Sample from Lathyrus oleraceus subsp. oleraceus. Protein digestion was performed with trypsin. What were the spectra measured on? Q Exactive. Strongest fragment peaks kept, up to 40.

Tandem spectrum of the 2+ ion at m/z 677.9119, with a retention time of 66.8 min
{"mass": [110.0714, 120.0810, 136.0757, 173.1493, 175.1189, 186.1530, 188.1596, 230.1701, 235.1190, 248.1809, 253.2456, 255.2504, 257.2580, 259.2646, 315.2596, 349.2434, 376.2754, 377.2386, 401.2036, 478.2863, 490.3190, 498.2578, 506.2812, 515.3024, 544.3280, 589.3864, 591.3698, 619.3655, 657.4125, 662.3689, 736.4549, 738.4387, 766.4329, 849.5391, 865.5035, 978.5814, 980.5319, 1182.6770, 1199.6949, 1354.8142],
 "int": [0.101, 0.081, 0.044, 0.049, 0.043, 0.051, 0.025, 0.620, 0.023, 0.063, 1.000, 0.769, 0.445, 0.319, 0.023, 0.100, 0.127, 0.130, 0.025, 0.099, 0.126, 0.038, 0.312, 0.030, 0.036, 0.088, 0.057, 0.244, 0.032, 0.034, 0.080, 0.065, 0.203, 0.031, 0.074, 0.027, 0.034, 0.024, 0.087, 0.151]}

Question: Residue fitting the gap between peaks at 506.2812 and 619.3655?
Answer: Subtraction gives 113.0843, which matches the residue mass of leucine or isoleucine (L/I) (113.0841).

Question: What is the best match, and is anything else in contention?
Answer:
- (tmt)-FELFVNK(tmt) (prob. 99%)

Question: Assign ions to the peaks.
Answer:
120.0810 → imm. F
230.1701 → tag ion
349.2434 → a1
376.2754 → y1
377.2386 → b1
478.2863 → a2
490.3190 → y2
506.2812 → b2
589.3864 → y3
591.3698 → a3
619.3655 → b3
736.4549 → y4
738.4387 → a4
766.4329 → b4
849.5391 → y5
865.5035 → b5
978.5814 → y6
1354.8142 → prec

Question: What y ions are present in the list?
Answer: y1, y2, y3, y4, y5 and y6.

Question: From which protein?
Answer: Lysine--tRNA ligase (KIW84_014071, A0A9D5GYN3, Pisum sativum), residues 504 to 510.

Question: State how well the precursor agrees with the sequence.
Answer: The deviation from the calculated m/z of 677.9104 is +2.2 ppm.